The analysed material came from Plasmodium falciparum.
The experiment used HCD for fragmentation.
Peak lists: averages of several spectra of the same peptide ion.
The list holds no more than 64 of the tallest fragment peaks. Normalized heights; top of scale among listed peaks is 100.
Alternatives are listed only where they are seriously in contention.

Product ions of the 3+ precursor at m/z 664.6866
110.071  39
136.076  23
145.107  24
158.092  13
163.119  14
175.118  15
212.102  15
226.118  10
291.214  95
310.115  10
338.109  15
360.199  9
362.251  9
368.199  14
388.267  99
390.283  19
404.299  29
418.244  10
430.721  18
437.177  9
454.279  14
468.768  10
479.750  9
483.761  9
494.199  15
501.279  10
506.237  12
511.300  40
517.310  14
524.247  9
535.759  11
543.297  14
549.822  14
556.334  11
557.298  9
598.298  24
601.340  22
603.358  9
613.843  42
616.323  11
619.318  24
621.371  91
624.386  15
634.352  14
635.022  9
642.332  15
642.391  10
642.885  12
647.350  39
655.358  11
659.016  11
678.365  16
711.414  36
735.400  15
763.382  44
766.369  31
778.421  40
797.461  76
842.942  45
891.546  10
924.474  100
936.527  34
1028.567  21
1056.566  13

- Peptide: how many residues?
  Peptide length = 15 residues.

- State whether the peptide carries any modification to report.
  Yes. Modification entry: an iTRAQ 4-plex tag on the N-terminus and carbamidomethylation on C7.

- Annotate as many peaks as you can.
  y1 +R (175.118), y3 +QG (360.199), y5 +LQ (601.340), y7 +PV (797.461), y9^2+ +C[Carbamidomethyl]R (557.298), y10^2+ +L (613.843), y11^2+ +E (678.365), y13^2+ +SL (778.421), y14^2+ +E (842.942), b3 +[iTRAQ4plex]-YES (524.247), b5 +LE (766.369), b8^2+ +LC[Carbamidomethyl]R (598.298), y1-NH3 (158.092), y8-NH3 (936.527), y8-NH3^2+ (468.768), b3-H2O (506.237), b4-H2O (619.318), precursor-NH3^3+ (659.016), imm Y (136.076), whole tag (145.107)

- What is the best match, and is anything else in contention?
  [iTRAQ4plex]-YESLELC[Carbamidomethyl]RPVLQQGR 0.99